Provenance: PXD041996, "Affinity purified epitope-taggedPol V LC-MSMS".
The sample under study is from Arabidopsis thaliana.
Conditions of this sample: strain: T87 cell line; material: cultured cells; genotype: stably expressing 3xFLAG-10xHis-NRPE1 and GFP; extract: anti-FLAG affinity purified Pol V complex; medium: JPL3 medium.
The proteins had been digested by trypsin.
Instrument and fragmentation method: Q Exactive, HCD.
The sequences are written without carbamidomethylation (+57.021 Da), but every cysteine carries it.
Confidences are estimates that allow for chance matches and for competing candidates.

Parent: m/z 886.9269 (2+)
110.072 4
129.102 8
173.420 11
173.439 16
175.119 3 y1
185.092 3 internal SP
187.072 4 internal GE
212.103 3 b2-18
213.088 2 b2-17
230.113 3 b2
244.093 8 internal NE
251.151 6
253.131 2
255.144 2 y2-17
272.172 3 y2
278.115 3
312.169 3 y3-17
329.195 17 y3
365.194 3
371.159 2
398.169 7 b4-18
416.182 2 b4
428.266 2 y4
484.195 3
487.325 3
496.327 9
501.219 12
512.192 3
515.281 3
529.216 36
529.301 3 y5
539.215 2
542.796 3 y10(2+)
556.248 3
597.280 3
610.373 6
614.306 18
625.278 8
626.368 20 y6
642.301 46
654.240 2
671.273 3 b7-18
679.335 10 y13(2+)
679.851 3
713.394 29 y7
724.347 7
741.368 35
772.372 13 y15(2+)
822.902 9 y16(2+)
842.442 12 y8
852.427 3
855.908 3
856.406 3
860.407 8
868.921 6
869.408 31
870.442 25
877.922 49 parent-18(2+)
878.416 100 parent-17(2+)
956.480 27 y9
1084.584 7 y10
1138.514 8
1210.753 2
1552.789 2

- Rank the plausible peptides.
  QTGEGTDKNESPTVGPR (prob. 0.99)

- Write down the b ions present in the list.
  b2 and b4.

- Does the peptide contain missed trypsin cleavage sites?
  After K8; 1 in total.

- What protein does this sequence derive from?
  WD-40 repeat-containing protein MSI4 (MSI4, O22607), residues 269 to 285.

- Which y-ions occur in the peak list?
  y1, y2, y3, y4, y5, y6, y7, y8, y9, y10, y13, y15 and y16.